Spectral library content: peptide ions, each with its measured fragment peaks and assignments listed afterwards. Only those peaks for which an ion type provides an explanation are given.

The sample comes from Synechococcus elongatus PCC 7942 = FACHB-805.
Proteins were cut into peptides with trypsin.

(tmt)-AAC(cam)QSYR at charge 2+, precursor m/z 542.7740
112.088|10% <imm. R-NH3>
133.043|8% <imm. C(cam)>
136.076|67% <imm. Y>
158.093|27% <y1-NH3>
175.119|85% <y1>
230.170|100% <intact tag>
273.212|20% <a1>
301.207|38% <b1>
321.156|23% <y2-NH3>
338.182|11% <y2>
344.249|8% <a2>
358.118|5% <int. C(cam)QS-H2O>
360.134|6% <int. AC(cam)Q>
372.245|28% <b2>
376.128|5% <int. C(cam)QS>
408.188|5% <y3-NH3>
425.214|5% <y3>
504.279|11% <a3>
532.276|45% <b3>
553.272|10% <y4>
632.338|9% <a4>
660.333|38% <b4>
696.277|5% <y5-NH3>
713.302|11% <y5>
719.372|12% <a5>
729.357|16% <b5-H2O>
730.340|7% <b5-NH3>
747.366|39% <b5>
784.342|21% <y6>
How sure: 99%

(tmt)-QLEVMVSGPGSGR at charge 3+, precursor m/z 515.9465
112.087|8% <imm. R-NH3>
158.093|14% <y1-NH3>
175.119|34% <y1>
230.170|100% <intact tag>
237.127|14% <y5 2+>
330.233|7% <a1>
358.229|22% <b1>
376.194|20% <y4>
456.219|7% <y5-NH3>
471.313|25% <b2>
473.247|30% <y5>
530.268|28% <y6>
572.360|10% <a3>
599.289|6% <y7-H2O>
600.355|97% <b3>
617.300|66% <y7>
671.428|15% <a4>
699.424|83% <b4>
716.368|20% <y8>
830.465|33% <b5>
847.409|6% <y9>
How sure: 99%

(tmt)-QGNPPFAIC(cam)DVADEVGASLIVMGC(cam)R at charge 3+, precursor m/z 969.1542
112.087|3% <imm. R-NH3>
120.081|9% <imm. F>
133.043|11% <imm. C(cam)>
157.097|3% <int. VG>
158.093|5% <y1-NH3>
175.119|21% <y1>
183.113|4% <int. SL-H2O>
187.072|6% <int. AD>
187.108|4% <int. DV-CO>
201.124|4% <int. SL>
215.103|4% <int. DV>
216.098|3% <int. GAS>
218.060|4% <int. GC(cam)>
229.119|3% <int. EV>
230.170|23% <intact tag>
245.077|6% <int. DE>
276.065|27% <int. C(cam)D>
286.140|5% <int. DVA>
314.207|3% <int. SLI>
316.114|5% <int. ADE>
318.123|5% <y2-NH3>
329.182|4% <int. GASL>
335.150|4% <y2>
342.181|5% <int. PPF>
358.229|8% <b1>
375.131|10% <int. C(cam)DV>
375.147|3% <y3-NH3>
389.149|12% <int. IC(cam)D>
392.171|16% <y3>
413.218|10% <int. PPFA>
415.251|7% <b2>
446.171|5% <int. C(cam)DVA>
460.186|5% <int. AIC(cam)D>
501.299|13% <a3>
506.185|7% <y4-NH3>
523.212|21% <y4>
526.303|6% <int. PPFAI>
529.294|100% <b3>
605.253|3% <y5-NH3>
622.280|21% <y5>
626.346|11% <b4>
735.364|17% <y6>
842.472|8% <a6>
848.448|11% <y7>
870.467|27% <b6>
913.509|6% <a7>
924.478|4% <b7-NH3>
935.480|21% <y8>
941.504|57% <b7>
1006.518|14% <y9>
1026.595|3% <a8>
1054.589|39% <b8>
1063.539|62% <y10>
1162.608|18% <y11>
1214.619|5% <b9>
1273.642|3% <y12-H2O>
1291.650|11% <y12>
1329.647|19% <b10>
1406.677|12% <y13>
1428.715|6% <b11>
1477.714|12% <y14>
1499.754|3% <b12>
How sure: 90%